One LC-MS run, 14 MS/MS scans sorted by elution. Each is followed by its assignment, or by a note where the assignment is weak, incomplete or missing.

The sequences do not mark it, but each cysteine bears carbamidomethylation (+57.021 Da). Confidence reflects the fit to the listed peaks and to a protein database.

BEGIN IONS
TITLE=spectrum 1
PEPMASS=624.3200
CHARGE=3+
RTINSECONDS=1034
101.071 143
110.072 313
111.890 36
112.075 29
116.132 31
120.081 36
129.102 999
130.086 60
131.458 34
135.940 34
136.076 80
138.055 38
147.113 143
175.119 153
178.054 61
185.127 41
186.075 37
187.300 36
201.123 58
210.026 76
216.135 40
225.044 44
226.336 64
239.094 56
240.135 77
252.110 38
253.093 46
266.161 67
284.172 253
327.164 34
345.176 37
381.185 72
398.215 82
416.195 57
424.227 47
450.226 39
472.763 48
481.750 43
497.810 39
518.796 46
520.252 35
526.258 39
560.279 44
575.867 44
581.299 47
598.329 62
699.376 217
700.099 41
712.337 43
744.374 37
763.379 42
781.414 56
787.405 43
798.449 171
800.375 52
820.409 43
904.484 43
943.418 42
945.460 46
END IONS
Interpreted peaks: 110.07 H immonium; 129.10 y1-H2O; 130.09 y1-NH3; 147.11 y1; 216.14 b2; 266.16 y2-H2O; 284.17 y2; 327.16 b3-H2O; 345.18 b3; 381.19 y3-NH3; 398.22 y3; 416.20 b7^2; 581.30 y5-NH3; 598.33 y5; 699.38 y6; 781.41 y7-NH3; 798.45 y7
Candidates, best first:
1) SKEKENDLQ(+0.98)VTSLNHK 60%
2) SKEKEN(+0.98)DLQVTSLNHK 35%
Positional isomers that this scan does not fully resolve.
Source protein: Dynein axonemal heavy chain 8 (DNAH8, Q96JB1)
Taxon: Homo sapiens

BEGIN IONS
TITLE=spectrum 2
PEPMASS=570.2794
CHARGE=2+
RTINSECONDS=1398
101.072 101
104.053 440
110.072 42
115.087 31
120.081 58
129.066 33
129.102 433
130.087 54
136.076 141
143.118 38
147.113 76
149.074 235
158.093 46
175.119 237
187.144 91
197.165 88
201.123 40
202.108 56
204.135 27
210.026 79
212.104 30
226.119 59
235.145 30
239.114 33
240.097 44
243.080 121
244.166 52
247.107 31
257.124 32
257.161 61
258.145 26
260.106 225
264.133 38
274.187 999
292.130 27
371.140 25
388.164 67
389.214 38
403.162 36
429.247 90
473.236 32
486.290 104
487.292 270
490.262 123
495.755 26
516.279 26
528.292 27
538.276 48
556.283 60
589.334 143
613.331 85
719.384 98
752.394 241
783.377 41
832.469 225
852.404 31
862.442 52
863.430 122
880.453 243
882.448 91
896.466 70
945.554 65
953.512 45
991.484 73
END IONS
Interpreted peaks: 101.07 Q immonium; 104.05 M immonium; 136.08 Y immonium; 158.09 y1-NH3; 175.12 y1; 201.12 internal VT; 243.08 b2-NH3; 257.12 internal QQ; 257.16 y2-NH3; 260.11 b2; 264.13 internal QY-CO; 274.19 y2; 292.13 internal QY; 371.14 b3-NH3; 388.16 b3; 389.21 y3; 473.24 y4-NH3; 490.26 y4; 495.76 y8-H2O^2; 589.33 y5; 752.39 y6; 862.44 y7-H2O; 863.43 y7-NH3; 880.45 y7; 991.48 y8-NH3
Candidates, best first:
1) MQQYVTDVR 99%
PTMs: none
Calculated mass: 1138.5441 Da
Error: +0.1 ppm
Explained intensity: 55%
Bonds covered: 7 of 8
Source protein: Dynein axonemal heavy chain 12 (DNAH12, Q6ZR08)
Taxon: Homo sapiens
Order not shown by the fragments: M1-Q2

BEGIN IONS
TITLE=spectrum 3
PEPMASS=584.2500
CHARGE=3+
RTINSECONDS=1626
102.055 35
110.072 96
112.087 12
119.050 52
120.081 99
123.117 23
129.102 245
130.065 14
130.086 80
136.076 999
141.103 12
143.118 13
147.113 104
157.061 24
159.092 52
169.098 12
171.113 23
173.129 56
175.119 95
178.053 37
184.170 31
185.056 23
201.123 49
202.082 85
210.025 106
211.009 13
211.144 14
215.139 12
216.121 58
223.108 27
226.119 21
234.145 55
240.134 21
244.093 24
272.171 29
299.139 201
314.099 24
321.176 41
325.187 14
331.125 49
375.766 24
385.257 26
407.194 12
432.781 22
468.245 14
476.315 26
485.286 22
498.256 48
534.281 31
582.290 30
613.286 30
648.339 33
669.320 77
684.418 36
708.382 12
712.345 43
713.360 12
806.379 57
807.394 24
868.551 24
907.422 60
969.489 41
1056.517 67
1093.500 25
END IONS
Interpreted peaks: 102.06 E immonium; 110.07 H immonium; 120.08 F immonium; 129.10 y1-H2O; 130.09 y1-NH3; 136.08 Y immonium; 147.11 y1; 159.09 W immonium; 202.08 internal SN; 234.15 y2; 299.14 a2; 321.18 y3; 468.25 y4; 582.29 y5; 669.32 y6; 806.38 y7; 907.42 y8; 1093.50 y9
Candidates, best first:
1) YYSN(+0.98)EWTHSNFSSK 99%
PTMs: deamidation on N4
Calculated mass: 1749.7271 Da
Error: +0.6 ppm
Explained intensity: 62%
Bonds covered: 9 of 13
Source protein: Cilia- and flagella-associated protein 61 (CFAP61, Q8NHU2)
Taxon: Homo sapiens
Order not shown by the fragments: Y1-E5

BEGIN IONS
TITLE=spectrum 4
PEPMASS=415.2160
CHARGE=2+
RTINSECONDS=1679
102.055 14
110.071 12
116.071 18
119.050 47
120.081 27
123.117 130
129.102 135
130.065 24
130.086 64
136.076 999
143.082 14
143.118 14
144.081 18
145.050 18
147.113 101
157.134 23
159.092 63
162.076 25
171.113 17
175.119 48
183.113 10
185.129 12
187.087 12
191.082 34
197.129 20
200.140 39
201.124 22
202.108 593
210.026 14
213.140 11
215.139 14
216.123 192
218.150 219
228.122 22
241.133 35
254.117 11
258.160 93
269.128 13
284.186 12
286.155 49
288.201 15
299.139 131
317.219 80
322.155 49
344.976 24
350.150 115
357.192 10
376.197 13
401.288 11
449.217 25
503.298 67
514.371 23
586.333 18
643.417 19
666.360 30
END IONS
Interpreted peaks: 129.10 y1-H2O; 130.09 y1-NH3; 136.08 Y immonium; 143.12 internal VA-CO; 147.11 y1; 159.09 W immonium; 171.11 internal VA; 200.14 y2-H2O; 201.12 y2-NH3; 218.15 y2; 258.16 internal WV-CO; 286.16 internal WV; 299.14 a2; 317.22 y3; 322.16 internal YW-CO; 350.15 internal YW; 357.19 internal WVA; 449.22 internal YWV; 503.30 y4; 666.36 y5
Candidates, best first:
1) YYWVAK 99%
PTMs: none
Calculated mass: 828.4170 Da
Error: +0.5 ppm
Explained intensity: 60%
Bonds covered: 5 of 5
Source protein: Dynein axonemal heavy chain 3 (DNAH3, Q8TD57)
Taxon: Homo sapiens
Order not shown by the fragments: none

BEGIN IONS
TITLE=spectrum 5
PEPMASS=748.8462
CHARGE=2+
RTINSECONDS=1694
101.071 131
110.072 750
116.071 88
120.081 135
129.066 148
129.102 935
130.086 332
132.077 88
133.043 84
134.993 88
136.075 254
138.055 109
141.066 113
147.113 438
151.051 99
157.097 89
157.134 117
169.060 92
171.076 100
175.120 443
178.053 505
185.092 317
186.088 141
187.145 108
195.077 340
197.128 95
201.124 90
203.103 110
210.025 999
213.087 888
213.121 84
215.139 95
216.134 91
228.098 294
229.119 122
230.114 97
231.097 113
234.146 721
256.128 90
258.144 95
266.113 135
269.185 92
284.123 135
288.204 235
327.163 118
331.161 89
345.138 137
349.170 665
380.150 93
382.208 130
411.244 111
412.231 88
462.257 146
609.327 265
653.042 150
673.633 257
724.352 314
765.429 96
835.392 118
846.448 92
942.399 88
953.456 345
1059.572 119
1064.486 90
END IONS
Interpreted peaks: 101.07 Q immonium; 116.07 a1; 120.08 F immonium; 129.10 y1-H2O; 130.09 y1-NH3; 147.11 y1; 203.10 a2; 213.09 b2-H2O; 216.13 y2-H2O; 231.10 b2; 234.15 y2; 284.12 b3-H2O; 331.16 y3-H2O; 345.14 internal TQD; 349.17 y3; 462.26 y4; 609.33 y5; 724.35 y6; 835.39 y7-NH3; 953.46 y8; 1064.49 y9-NH3
Candidates, best first:
1) (+42.01)-TSANQTQDFIDSK 99%
PTMs: acetylation on the N-terminus
Calculated mass: 1495.6791 Da
Error: -0.8 ppm
Explained intensity: 44%
Bonds covered: 8 of 12
Source protein: Dynein axonemal heavy chain 1 (DNAH1, Q9P2D7)
Taxon: Homo sapiens
Order not shown by the fragments: T1-S2, A3-Q5, T6-Q7

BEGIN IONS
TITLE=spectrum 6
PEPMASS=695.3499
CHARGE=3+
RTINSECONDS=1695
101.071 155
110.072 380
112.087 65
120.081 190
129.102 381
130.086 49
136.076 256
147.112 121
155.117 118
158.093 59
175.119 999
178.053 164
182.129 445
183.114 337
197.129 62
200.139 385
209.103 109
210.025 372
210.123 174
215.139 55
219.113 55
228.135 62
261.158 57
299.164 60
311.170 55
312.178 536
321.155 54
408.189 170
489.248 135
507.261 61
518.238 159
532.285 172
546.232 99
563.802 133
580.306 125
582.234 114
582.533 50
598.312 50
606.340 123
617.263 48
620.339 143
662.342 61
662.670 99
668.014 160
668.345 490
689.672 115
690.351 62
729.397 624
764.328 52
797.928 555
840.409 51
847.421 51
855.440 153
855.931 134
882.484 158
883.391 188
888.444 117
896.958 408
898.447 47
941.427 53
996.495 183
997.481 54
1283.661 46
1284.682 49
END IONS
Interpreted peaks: 101.07 a1; 110.07 H immonium; 112.09 R-NH3 immonium; 120.08 F immonium; 158.09 y1-NH3; 175.12 y1; 200.14 a2; 209.10 internal HA; 210.12 b2-H2O; 219.11 internal AF; 228.14 b2; 261.16 internal FL; 299.16 y4^2; 311.17 b3-CH4SO; 312.18 y2; 507.26 y8^2; 563.80 y9^2; 620.34 y10^2; 689.67 prec-NH3^3; 729.40 y12^2; 797.93 y13^2; 855.44 y14^2; 941.43 b8-NH3; 996.50 y8-NH3
Candidates, best first:
1) QVM(+15.99)DHAFLLLSSEREHR 99%
PTMs: oxidation on M3
Calculated mass: 2083.0269 Da
Error: +0.5 ppm
Explained intensity: 48%
Bonds covered: 10 of 16
Source protein: Protein-glutamine gamma-glutamyltransferase 4 (TGM4, P49221)
Taxon: Homo sapiens
Order not shown by the fragments: Q1-V2, A6-F7, L10-E13, R14-E15

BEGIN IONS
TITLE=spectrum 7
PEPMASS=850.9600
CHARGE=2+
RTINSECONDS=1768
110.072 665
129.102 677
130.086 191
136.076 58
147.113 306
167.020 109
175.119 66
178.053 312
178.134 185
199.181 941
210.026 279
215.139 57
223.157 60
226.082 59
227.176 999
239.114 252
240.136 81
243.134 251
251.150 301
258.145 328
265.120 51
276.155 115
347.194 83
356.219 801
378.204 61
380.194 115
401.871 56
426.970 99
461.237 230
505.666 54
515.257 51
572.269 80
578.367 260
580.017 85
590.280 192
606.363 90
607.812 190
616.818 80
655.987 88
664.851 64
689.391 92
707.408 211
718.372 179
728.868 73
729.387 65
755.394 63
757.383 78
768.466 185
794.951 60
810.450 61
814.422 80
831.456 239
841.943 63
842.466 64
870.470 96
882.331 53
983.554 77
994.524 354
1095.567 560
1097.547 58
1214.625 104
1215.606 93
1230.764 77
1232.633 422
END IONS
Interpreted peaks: 110.07 H immonium; 129.10 y1-H2O; 130.09 y1-NH3; 136.08 Y immonium; 147.11 y1; 199.18 a2; 215.14 internal LE-CO; 223.16 internal LH-CO; 227.18 b2; 239.11 internal HT; 243.13 internal LE; 251.15 internal LH; 258.15 y2-H2O; 265.12 internal TY; 276.16 y2; 347.19 y3; 356.22 b3; 378.20 internal TYL; 380.19 internal ELH; 461.24 y4; 572.27 y5-H2O; 578.37 a5; 590.28 y5; 606.36 b5; 607.81 y10-H2O^2; 616.82 y10^2; 664.85 y11-NH3^2; 689.39 b6-H2O; 707.41 b6; 718.37 y6; 728.87 y12-H2O^2; 814.42 y7-NH3; 831.46 y7; 870.47 b7; 983.55 b8; 994.52 y8; 1095.57 y9; 1214.63 y10-H2O; 1215.61 y10-NH3; 1232.63 y10
Candidates, best first:
1) LLELHTYLKENAEK 90%
PTMs: none
Calculated mass: 1699.9145 Da
Error: -5.3 ppm
Explained intensity: 81%
Bonds covered: 12 of 13
Source protein: Dynein axonemal heavy chain 2 (DNAH2, Q9P225)
Taxon: Homo sapiens
Order not shown by the fragments: none

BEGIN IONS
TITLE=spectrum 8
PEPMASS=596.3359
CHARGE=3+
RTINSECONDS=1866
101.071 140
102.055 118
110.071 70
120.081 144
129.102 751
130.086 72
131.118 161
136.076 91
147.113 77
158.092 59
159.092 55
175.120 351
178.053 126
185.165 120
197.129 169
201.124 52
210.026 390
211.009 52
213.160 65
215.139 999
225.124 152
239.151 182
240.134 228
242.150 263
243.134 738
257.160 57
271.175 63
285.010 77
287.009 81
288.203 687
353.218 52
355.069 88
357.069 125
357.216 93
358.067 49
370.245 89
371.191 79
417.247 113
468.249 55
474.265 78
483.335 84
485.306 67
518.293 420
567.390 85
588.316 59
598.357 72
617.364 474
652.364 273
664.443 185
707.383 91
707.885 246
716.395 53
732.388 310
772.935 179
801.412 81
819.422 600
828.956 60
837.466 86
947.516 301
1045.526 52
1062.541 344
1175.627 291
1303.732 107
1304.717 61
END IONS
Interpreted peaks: 101.07 Q immonium; 102.06 E immonium; 158.09 y1-NH3; 175.12 y1; 201.12 internal VT; 215.14 a2; 225.12 b2-H2O; 242.15 internal LQ; 243.13 b2; 257.16 internal QK; 271.18 y2-NH3; 288.20 y2; 357.22 internal KLD; 370.25 internal LQK; 371.19 internal ELQ; 417.25 y3; 474.27 y8^2; 485.31 internal KLDK; 518.29 y4; 588.32 y10^2; 617.36 y5; 652.36 y11^2; 707.38 y12-H2O^2; 707.89 y12-NH3^2; 716.40 y12^2; 732.39 y6; 772.94 y13^2; 801.41 y7-H2O; 819.42 y7; 837.47 y14^2; 947.52 y8; 1045.53 y9-NH3; 1062.54 y9; 1175.63 y10; 1303.73 y11
Candidates, best first:
1) LELQKLDKSDVTEIR 99%
PTMs: none
Calculated mass: 1785.9836 Da
Error: +1.3 ppm
Explained intensity: 68%
Bonds covered: 14 of 14
Source protein: Dynein axonemal heavy chain 10 (DNAH10, Q8IVF4)
Taxon: Homo sapiens
Order not shown by the fragments: none

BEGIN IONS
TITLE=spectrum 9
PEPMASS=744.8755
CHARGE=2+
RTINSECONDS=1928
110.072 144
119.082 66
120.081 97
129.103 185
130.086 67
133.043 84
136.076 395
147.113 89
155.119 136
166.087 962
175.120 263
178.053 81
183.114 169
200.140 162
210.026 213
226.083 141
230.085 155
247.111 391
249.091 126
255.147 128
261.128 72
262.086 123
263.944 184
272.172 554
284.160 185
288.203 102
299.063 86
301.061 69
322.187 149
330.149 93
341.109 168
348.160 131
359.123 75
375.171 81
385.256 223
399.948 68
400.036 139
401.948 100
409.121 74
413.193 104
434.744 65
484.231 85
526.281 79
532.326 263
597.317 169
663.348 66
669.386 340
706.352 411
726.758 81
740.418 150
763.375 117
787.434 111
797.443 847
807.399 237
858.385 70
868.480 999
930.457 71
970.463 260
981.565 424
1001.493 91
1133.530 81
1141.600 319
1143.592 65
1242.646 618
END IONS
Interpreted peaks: 110.07 H immonium; 120.08 F immonium; 133.04 C(cam) immonium; 175.12 y1; 183.11 b2-CH4SO; 247.11 b2; 249.09 internal M(+15.99)T; 255.15 y2-NH3; 262.09 internal TC; 272.17 y2; 284.16 b3-CH4SO; 330.15 b3-H2O; 348.16 b3; 375.17 internal TCL; 385.26 y3; 409.12 internal M(+15.99)TC; 413.19 internal GAHF; 434.74 y8^2; 532.33 y4; 669.39 y5; 740.42 y6; 797.44 y7; 868.48 y8; 981.57 y9; 1141.60 y10; 1242.65 y11
Candidates, best first:
1) VM(+15.99)TCLAGAHFLPR 99%
PTMs: oxidation on M2
Calculated mass: 1487.7377 Da
Error: -0.9 ppm
Explained intensity: 54%
Bonds covered: 11 of 12
Source protein: Dynein axonemal heavy chain 2 (DNAH2, Q9P225)
Taxon: Homo sapiens
Order not shown by the fragments: V1-M2

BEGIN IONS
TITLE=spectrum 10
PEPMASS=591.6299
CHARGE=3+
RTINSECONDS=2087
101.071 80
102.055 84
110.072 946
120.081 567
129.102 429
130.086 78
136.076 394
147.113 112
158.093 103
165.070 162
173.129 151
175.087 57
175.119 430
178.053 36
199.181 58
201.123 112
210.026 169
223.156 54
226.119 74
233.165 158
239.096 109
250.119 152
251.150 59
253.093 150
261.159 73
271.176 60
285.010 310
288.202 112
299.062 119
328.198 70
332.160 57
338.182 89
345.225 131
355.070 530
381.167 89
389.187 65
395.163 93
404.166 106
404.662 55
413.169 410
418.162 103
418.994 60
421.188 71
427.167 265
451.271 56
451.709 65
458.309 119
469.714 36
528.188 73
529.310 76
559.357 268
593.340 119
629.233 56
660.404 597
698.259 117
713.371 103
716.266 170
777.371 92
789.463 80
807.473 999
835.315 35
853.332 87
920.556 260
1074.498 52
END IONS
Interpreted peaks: 101.07 Q immonium; 110.07 H immonium; 120.08 F immonium; 158.09 y1-NH3; 175.12 y1; 223.16 internal HL-CO; 233.17 internal LF-CO; 251.15 internal HL; 253.09 internal HD; 261.16 internal LF; 271.18 y2-NH3; 288.20 y2; 328.20 y3-NH3; 338.18 internal SHL; 345.23 y3; 418.16 b7-H2O^2; 427.17 b7^2; 458.31 y4; 528.19 b4; 529.31 y9^2; 559.36 y5; 629.23 b5; 660.40 y6; 698.26 b6-H2O; 716.27 b6; 789.46 y7-H2O; 807.47 y7; 835.32 b7-H2O; 853.33 b7; 920.56 y8
Candidates, best first:
1) M(+15.99)QHDTSHLFTTLGLR 99%
PTMs: oxidation on M1
Calculated mass: 1771.8676 Da
Error: +0.2 ppm
Explained intensity: 58%
Bonds covered: 11 of 14
Source protein: Disintegrin and metalloproteinase domain-containing protein 29 (ADAM29, Q9UKF5)
Taxon: Homo sapiens
Order not shown by the fragments: M1-D4

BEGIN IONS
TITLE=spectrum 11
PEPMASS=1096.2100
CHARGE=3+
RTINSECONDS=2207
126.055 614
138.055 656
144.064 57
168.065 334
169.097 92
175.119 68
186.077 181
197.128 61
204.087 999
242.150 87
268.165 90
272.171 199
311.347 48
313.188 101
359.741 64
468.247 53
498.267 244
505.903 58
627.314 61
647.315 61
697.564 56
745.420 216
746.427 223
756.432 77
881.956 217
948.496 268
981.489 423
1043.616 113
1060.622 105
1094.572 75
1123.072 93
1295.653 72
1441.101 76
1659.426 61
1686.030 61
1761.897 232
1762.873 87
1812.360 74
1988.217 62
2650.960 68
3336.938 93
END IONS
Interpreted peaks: 175.12 y1; 242.15 b3; 268.17 internal PAV; 272.17 y2; 313.19 b4; 468.25 internal PELQ; 498.27 y4; 627.31 y5; 981.49 y8; 1094.57 y9; 1123.07 y20^2; 1761.90 y15
Candidates, best first:
1) AAVATQEQGNAPAVSEPELQAELPKEEPEPR with an M+1 precursor 30%
2) AAVATQEQGN(+0.98)APAVSEPELQAELPKEEPEPR 25%
3) AAVATQ(+0.98)EQGNAPAVSEPELQAELPKEEPEPR 15%
4) AAVATQEQ(+0.98)GNAPAVSEPELQAELPKEEPEPR 15%
5) other 15%
Source protein: Dynein axonemal heavy chain 2 (DNAH2, Q9P225)
Taxon: Homo sapiens

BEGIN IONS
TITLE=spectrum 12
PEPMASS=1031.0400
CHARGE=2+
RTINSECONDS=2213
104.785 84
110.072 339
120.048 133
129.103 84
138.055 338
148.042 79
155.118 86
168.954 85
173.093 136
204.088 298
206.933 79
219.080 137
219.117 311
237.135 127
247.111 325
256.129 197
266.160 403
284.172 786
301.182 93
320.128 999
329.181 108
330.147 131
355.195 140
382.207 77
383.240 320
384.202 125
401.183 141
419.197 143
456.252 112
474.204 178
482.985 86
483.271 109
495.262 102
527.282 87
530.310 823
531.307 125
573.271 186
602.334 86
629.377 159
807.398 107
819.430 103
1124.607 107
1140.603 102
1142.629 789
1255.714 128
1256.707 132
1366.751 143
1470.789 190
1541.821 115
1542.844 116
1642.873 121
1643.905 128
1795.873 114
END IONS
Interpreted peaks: 110.07 H immonium; 129.10 y1-H2O; 173.09 b2; 219.08 internal AM(+15.99); 219.12 internal M(+15.99)V-CO; 237.14 internal VH; 247.11 internal M(+15.99)V; 256.13 b3-CH4SO; 266.16 y2-H2O; 284.17 y2; 320.13 b3; 329.18 internal SQL; 355.20 b4-CH4SO; 383.24 y3; 384.20 internal FVH; 401.18 b4-H2O; 419.20 b4; 483.27 internal VFVH; 527.28 b6-CH4SO; 530.31 y4; 573.27 b6-H2O; 629.38 y5; 1124.61 y10-H2O; 1142.63 y10; 1255.71 y11; 1256.71 y11 isotope; 1366.75 y12-NH3; 1470.79 y13; 1541.82 y14; 1642.87 y15
Candidates, best first:
1) TAM(+15.99)VTASQLGQTNLVFVHK 99%
PTMs: oxidation on M3
Calculated mass: 2060.0725 Da
Error: -3.4 ppm
Explained intensity: 74%
Bonds covered: 11 of 18
Source protein: Nuclear pore membrane glycoprotein 210-like (NUP210L, Q5VU65)
Taxon: Homo sapiens
Order not shown by the fragments: T1-A2, S7-Q8, G10-L14, H18-K19

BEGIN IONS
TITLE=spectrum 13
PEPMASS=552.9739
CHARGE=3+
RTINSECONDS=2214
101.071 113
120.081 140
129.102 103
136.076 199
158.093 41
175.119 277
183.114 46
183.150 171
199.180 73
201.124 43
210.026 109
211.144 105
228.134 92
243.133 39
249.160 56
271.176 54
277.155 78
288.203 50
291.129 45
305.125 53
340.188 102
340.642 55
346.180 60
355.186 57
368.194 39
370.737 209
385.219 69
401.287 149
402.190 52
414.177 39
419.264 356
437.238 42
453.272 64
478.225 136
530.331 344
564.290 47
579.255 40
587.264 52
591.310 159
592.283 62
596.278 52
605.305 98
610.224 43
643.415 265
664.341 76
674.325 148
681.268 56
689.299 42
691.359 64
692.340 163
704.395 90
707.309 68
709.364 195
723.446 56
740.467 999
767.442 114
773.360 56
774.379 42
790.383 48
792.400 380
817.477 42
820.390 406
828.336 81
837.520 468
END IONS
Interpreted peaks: 101.07 Q immonium; 136.08 Y immonium; 158.09 y1-NH3; 175.12 y1; 183.15 internal PI-CO; 201.12 a2; 211.14 internal PI; 243.13 internal IE; 271.18 y2-NH3; 288.20 y2; 340.19 internal PIE; 368.19 b3-NH3; 370.74 y6^2; 385.22 b3; 401.29 y3; 402.19 b7-NH3^2; 419.26 y7^2; 437.24 internal PPIE; 453.27 internal PIEL; 530.33 y4; 605.31 b5; 643.42 y5; 664.34 a6; 674.33 b6-H2O; 692.34 b6; 723.45 y6-NH3; 740.47 y6; 792.40 a7; 820.39 b7; 837.52 y7
Candidates, best first:
1) LDRYGSQPPIELLR 99%
PTMs: none
Calculated mass: 1655.8995 Da
Error: +0.2 ppm
Explained intensity: 69%
Bonds covered: 10 of 13
Source protein: Dynein axonemal heavy chain 6 (DNAH6, Q9C0G6)
Taxon: Homo sapiens
Order not shown by the fragments: L1-R3, Y4-G5

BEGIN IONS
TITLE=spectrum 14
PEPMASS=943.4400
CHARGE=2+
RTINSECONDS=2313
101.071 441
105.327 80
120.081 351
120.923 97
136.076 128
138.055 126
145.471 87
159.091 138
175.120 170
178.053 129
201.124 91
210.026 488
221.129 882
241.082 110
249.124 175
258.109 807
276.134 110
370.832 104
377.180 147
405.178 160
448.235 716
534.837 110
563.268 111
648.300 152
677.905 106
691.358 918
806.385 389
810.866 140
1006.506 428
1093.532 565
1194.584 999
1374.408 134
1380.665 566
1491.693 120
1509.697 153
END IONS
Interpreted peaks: 101.07 Q immonium; 120.08 F immonium; 159.09 W immonium; 175.12 y1; 201.12 internal SL; 221.13 a2; 249.12 b2; 258.11 internal QE; 276.13 internal FQ; 377.18 b3; 405.18 internal FQE; 448.24 y3; 563.27 y4; 691.36 y5; 806.39 y6; 810.87 y13-NH3^2; 1006.51 y8; 1093.53 y9; 1194.58 y10; 1380.67 y11; 1491.69 y12-H2O; 1509.70 y12
Candidates, best first:
1) TFQEWTSSLDKDCIR 99%
PTMs: only the fixed ones
Calculated mass: 1884.8676 Da
Error: -1.1 ppm
Explained intensity: 82%
Bonds covered: 11 of 14
Source protein: Dynein axonemal heavy chain 2 (DNAH2, Q9P225)
Taxon: Homo sapiens
Order not shown by the fragments: T1-F2, S8-L9, C13-I14

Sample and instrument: The sample was sourced from Homo sapiens. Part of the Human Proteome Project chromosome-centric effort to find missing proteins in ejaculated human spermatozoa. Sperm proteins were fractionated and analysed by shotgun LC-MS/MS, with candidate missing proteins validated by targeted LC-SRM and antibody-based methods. Recorded for this sample: material: ejaculated spermatozoa. Proteins were subjected to digestion with trypsin. The fragmentation method was HCD.